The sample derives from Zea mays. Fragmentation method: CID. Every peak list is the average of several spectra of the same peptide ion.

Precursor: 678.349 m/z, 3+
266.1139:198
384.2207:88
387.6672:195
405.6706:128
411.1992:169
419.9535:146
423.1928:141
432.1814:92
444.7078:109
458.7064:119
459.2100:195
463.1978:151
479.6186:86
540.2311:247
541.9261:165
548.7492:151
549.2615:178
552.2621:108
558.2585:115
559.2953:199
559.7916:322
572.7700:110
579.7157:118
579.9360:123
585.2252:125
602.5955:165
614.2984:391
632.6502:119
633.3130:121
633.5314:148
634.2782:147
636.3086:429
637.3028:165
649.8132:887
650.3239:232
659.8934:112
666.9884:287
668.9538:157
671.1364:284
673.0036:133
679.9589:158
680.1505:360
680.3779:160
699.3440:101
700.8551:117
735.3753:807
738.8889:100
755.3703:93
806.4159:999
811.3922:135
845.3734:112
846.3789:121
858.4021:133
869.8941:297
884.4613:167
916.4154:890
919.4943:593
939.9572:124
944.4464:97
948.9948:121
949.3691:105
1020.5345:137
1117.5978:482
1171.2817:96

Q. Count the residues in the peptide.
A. 19 residues in total.

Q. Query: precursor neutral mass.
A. 2032.025 Da, obtained as 3 × (m/z − 1.00728).

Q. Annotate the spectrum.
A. {"549.26": "y5", "636.31": "y6 +S", "735.38": "y7 +V", "806.42": "y8 +A", "919.49": "y9 +I", "1020.53": "y10 +T", "1117.60": "y11 +P", "559.30": "y11²⁺", "884.46": "y17²⁺", "632.65": "y18³⁺ +Q", "266.11": "b2 +HQ", "540.23": "b4 +HH", "387.67": "b6²⁺ +HP", "845.37": "b7 +A", "423.19": "b7²⁺", "916.42": "b8 +A", "458.71": "b8²⁺", "614.30": "b11²⁺ +PTI", "649.81": "b12²⁺ +A", "699.34": "b13²⁺ +V", "738.89": "y15-NH3²⁺", "939.96": "y18-NH3²⁺", "548.75": "b10-H2O²⁺", "637.30": "y6 iso1", "650.32": "b12²⁺ iso1", "846.38": "b7 iso1"}

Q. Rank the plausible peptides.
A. HQHHHPAAPTIAVSDSSLK
Match confidence: 99%